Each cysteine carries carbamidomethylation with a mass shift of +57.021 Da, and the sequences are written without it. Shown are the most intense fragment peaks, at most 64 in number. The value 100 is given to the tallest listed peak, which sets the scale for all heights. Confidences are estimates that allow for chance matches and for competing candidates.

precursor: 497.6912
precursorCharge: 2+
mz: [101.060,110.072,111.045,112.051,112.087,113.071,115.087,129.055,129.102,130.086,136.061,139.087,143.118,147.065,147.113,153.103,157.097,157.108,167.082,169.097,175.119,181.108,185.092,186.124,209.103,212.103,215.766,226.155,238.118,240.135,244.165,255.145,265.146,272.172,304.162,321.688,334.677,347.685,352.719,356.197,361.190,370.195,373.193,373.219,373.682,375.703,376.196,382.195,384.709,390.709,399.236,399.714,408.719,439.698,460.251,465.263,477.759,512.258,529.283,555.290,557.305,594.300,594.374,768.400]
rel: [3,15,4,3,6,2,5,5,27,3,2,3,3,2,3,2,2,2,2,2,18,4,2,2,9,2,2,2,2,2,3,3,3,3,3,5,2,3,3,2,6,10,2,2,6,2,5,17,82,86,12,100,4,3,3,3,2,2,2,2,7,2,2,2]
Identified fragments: none
Best hit: no peptide assigned
Observed mass: 993.368 Da

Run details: Species of origin: Homo sapiens. Recorded for this sample: material: cultured cells (cell line). Instrument: Q Exactive HF.